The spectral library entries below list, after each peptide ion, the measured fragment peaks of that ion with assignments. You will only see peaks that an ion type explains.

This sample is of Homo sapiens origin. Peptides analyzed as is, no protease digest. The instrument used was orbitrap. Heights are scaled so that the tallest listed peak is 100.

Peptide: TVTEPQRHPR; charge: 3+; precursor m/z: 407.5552
1020.534 100 "y8"
173.129 32 "a2"
790.442 26 "y6"
773.415 14 "y6-NH3"
175.119 11 "y1"
1119.608 9 "y9"
110.072 6 "H immonium"
201.124 5 "b2"
101.072 4 "Q immonium"
183.114 4 "b2-H2O"
102.056 3 "E immonium"
112.088 3 "R-NH3 immonium"
409.231 2 "y3"
272.172 2 "y2"
460.245 2 "y7²⁺"
502.260 1 "y8-NH3²⁺"
Assignment confidence: 99%

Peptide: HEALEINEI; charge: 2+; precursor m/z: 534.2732
86.097 100 "L/I immonium"
580.273 71 "b5"
132.102 49 "y1"
243.135 40 "y2-H2O"
84.045 38 "E-H2O immonium"
693.359 32 "b6"
102.056 27 "E immonium"
451.232 26 "b4"
267.110 20 "b2"
807.406 19 "b7"
110.072 16 "H immonium"
87.056 16 "N immonium"
244.093 13 "int NE"
226.083 11 "int NE-H2O"
338.146 11 "b3"
936.434 10 "b8"
665.361 7 "a6"
216.099 5 "int NE-CO"
552.278 5 "a5"
675.342 5 "b6-H2O"
320.136 5 "b3-H2O"
228.135 4 "int IN"
357.179 3 "y3-H2O"
562.261 3 "b5-H2O"
423.237 2 "a4"
919.411 2 "b8-NH3"
Assignment confidence: 99%

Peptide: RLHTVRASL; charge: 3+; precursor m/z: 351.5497
921.539 100 "b8"
379.258 43 "a3"
110.072 41 "H immonium"
86.097 32 "L/I immonium"
646.389 31 "y6"
407.254 26 "b3"
270.193 20 "b2"
545.339 19 "y5"
446.272 16 "y4"
74.061 11 "T immonium"
903.524 11 "b8-H2O"
132.102 10 "y1"
242.199 10 "a2"
461.274 9 "b8²⁺"
195.124 5 "b3-H2O²⁺"
452.267 5 "b8-H2O²⁺"
373.724 4 "b6-NH3²⁺"
254.654 4 "b4²⁺"
112.087 4 "R-NH3 immonium"
245.648 3 "b4-H2O²⁺"
628.377 2 "y6-H2O"
338.180 2 "int HTV"
Assignment confidence: 90%
Close rivals: RIHTREKL, 10%

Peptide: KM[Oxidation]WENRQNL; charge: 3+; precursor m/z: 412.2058
86.097 100 "L/I immonium"
1086.480 41 "b8-NH3"
212.140 19 "b2-CH4SO"
552.259 19 "b8²⁺"
132.102 18 "y1"
495.235 14 "b7²⁺"
462.218 9 "b3"
513.256 8 "int NRQN"
87.056 8 "N immonium"
159.092 8 "W immonium"
925.462 8 "b7-CH4SO"
627.318 7 "y5-NH3"
276.138 7 "b2"
102.056 6 "E immonium"
101.108 5 "a1"
486.723 4 "b7-NH3²⁺"
422.694 3 "b6-NH3²⁺"
112.087 3 "R-NH3 immonium"
644.350 3 "y5"
101.072 2 "Q immonium"
Assignment confidence: 99%